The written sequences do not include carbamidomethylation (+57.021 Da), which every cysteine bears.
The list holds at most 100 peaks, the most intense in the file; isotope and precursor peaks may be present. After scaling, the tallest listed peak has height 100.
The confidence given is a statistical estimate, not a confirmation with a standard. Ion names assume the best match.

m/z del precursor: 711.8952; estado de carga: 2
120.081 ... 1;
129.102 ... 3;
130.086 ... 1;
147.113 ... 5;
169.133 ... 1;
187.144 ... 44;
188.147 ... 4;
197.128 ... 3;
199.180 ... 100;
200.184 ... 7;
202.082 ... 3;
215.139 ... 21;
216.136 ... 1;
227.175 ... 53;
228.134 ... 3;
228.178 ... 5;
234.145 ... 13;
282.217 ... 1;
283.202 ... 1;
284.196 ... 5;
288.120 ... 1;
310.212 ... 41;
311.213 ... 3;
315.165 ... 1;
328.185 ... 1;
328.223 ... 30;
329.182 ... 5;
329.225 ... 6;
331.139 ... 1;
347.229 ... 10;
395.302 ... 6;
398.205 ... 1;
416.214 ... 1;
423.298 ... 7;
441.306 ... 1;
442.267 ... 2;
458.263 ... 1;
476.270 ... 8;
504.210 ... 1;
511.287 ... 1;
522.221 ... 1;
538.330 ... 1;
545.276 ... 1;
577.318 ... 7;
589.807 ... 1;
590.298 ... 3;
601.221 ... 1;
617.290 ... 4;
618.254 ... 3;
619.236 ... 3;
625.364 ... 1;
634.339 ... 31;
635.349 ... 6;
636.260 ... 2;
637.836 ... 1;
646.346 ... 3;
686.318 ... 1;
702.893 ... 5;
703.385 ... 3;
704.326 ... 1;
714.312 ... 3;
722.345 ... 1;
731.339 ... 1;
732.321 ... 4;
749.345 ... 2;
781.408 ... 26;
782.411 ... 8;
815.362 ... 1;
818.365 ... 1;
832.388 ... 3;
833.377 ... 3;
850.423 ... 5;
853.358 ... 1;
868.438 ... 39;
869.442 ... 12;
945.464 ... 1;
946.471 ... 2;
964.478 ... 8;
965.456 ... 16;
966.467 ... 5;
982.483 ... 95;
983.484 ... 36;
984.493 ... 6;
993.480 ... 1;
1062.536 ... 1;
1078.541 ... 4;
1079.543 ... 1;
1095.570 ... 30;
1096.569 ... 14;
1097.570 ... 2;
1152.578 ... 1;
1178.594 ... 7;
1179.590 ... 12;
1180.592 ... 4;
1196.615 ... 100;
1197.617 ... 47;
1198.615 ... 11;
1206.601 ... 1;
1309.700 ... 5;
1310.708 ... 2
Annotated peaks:
y1+: 147.11
y2+: 234.15
y3+: 347.23
y4+: 476.27
y5+: 577.32
y6+: 634.34
y7+: 781.41
y8+: 868.44
y9+: 982.48
y10+: 1095.57
y11+: 1196.62
y12+: 1309.70
b2+: 227.18
b3+: 328.22
b4+: 441.31
y1-H2O+: 129.10
y1-NH3+: 130.09
y2-H2O+: 216.14
y4-H2O+: 458.26
y8-H2O+: 850.42
y9-H2O+: 964.48
y9-NH3+: 965.46
y10-NH3+: 1078.54
y11-H2O+: 1178.59
y11-NH3+: 1179.59
y11-H2O++: 589.81
y11-NH3++: 590.30
y12-H2O++: 646.35
b3-H2O+: 310.21
b4-H2O+: 423.30
a2+: 199.18
p-H2O++: 702.89
p-NH3++: 703.39
internal-IT-CO: 187.14
internal-IT-H2O: 197.13
internal-NS: 202.08
internal-IT: 215.14
internal-LN: 228.13
internal-GTE: 288.12
internal-LNS: 315.17
internal-TLN: 329.18
internal-TLNS: 416.21
internal-ITLN: 442.27
Imm-F: 120.08
internal-IT-CO M+1: 188.15
a2+ M+1: 200.18
b2+ M+1: 228.18
b3-H2O+ M+1: 311.21
b3+ M+1: 329.23
y7+ M+1: 782.41
y8+ M+1: 869.44
y9-NH3+ M+1: 966.47
y9+ M+1: 983.48
y9+ M+2: 984.49
y10-NH3+ M+1: 1079.54
y10+ M+1: 1096.57
y10+ M+2: 1097.57
y11-NH3+ M+1: 1180.59
y11+ M+1: 1197.62
y11+ M+2: 1198.62
y12+ M+1: 1310.71
Plausible peptides: {"IITLNSFGTELSK": "50%", "IITINSFGTELSK": "50%"}
The sequence fits with Ile and with Leu.

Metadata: The sample was prepared from Homo sapiens. Peptides were fragmented with HCD.